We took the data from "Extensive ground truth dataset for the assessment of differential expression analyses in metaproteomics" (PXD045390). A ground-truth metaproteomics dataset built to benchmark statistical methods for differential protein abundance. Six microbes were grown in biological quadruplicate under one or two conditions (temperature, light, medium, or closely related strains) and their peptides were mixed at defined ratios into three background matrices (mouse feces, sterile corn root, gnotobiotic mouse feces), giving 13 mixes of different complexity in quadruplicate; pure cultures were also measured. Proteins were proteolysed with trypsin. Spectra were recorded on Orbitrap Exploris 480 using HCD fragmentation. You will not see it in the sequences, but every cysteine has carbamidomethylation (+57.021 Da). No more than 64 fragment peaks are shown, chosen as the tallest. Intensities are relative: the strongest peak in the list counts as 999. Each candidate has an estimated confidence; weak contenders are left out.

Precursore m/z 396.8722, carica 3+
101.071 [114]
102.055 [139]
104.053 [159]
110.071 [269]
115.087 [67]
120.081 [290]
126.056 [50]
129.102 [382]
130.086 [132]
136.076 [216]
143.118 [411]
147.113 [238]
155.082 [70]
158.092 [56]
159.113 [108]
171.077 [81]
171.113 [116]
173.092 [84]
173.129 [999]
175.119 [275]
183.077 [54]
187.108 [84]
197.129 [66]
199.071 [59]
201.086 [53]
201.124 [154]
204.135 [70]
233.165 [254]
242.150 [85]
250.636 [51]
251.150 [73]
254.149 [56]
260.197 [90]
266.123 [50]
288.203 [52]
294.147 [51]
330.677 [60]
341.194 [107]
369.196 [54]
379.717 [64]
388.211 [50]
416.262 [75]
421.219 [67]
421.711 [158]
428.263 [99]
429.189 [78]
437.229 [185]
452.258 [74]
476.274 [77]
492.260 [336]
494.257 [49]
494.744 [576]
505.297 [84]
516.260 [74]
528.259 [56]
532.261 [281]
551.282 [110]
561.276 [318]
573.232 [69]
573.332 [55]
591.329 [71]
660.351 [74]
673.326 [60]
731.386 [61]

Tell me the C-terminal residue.
The residue is arginine (R).

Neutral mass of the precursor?
Evaluating 3 × (m/z − 1.00728) gives 1187.595 Da.

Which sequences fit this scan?
SLDDRADQIR
Confidence: high

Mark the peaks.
{"175.12": "y1", "288.20": "y2", "416.26": "y3", "379.72": "y6^2+", "437.23": "y7^2+", "494.74": "y8^2+", "551.28": "y9^2+", "201.12": "b2", "158.09": "y1-NH3", "173.13": "a2", "101.07": "immonium Q"}

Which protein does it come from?
ATP synthase subunit b 1 (atpF1, Q1MKS9, Rhizobium johnstonii), residues 33 to 42 (shared; other genes: 1).

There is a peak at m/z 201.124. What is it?
The signal at m/z 201.124 is annotated b2: the first 2 residues (SL), charge 1+.

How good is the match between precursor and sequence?
Theoretical m/z = 396.8704, thus error = +4.5 ppm.